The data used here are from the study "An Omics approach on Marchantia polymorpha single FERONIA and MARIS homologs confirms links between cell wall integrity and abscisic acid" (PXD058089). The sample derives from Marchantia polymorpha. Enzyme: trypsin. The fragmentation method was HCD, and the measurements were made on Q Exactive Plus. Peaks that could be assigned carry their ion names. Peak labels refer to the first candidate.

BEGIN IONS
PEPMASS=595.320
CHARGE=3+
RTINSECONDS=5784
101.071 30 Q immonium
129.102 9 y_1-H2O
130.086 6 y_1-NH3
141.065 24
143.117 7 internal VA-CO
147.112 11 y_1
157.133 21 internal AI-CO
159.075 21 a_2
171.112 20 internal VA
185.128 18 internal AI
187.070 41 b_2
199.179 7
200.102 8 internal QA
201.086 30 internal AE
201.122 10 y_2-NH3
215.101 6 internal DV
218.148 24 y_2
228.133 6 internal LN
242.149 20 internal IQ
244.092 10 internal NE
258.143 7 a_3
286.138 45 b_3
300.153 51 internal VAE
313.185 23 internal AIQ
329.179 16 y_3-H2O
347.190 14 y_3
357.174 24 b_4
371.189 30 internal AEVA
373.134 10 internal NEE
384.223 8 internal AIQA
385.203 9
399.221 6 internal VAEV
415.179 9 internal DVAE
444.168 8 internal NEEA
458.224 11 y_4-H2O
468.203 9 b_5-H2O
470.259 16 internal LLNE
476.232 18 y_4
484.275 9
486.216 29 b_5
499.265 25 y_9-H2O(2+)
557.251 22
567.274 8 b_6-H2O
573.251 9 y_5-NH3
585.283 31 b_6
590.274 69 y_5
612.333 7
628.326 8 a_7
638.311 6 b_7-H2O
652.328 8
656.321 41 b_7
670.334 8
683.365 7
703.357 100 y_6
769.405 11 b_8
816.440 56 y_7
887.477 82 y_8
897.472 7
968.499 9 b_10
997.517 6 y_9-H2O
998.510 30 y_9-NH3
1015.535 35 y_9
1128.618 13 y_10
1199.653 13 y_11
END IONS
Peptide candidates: {"ADVAEVAIQALLNEEAK": "99%"}
PTMs: none
Chemical formula: C77H130N20O28
Intensity explained: 92%
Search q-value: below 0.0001
From protein: NAD(P)-binding domain-containing protein (AXG93_3437s1150, A0A176W1I1)
Position in protein: 303-319
Neutral mass: 1782.938 Da